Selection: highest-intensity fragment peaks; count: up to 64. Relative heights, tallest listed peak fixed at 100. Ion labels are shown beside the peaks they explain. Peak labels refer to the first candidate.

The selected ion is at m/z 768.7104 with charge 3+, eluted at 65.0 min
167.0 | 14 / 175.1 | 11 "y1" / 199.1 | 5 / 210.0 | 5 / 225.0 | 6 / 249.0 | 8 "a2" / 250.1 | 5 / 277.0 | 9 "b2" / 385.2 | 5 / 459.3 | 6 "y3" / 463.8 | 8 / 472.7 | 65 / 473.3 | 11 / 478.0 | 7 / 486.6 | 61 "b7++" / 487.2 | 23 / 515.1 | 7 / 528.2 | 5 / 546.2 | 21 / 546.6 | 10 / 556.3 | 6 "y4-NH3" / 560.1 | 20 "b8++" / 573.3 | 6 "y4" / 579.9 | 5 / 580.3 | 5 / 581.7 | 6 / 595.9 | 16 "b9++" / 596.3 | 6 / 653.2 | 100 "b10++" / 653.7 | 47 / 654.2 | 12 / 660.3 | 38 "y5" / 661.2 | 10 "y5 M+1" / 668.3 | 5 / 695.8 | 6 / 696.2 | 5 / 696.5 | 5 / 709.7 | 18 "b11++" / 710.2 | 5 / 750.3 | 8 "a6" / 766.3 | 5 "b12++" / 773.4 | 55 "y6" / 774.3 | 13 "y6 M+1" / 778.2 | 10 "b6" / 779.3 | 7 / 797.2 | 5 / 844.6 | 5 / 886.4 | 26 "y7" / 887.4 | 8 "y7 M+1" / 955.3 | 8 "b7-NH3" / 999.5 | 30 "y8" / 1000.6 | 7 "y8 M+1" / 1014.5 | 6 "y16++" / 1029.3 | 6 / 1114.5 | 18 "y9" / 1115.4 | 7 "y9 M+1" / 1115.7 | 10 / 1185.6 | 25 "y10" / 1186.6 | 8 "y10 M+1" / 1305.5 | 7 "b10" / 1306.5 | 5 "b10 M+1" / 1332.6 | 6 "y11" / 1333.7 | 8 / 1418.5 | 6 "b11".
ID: FETDREH[Carbamidomethyl]FADLLLSNHFR [75%] or FETD[Carbamidomethyl]REHFADLLLSNHFR [5%] or FETDRE[Carbamidomethyl]HFADLLLSNHFR [5%]
The site of the modification is ambiguous.

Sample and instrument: Enzyme used for proteolysis: trypsin. The fragmentation method was HCD. The fragment scans are low resolution (about ±0.5 m/z).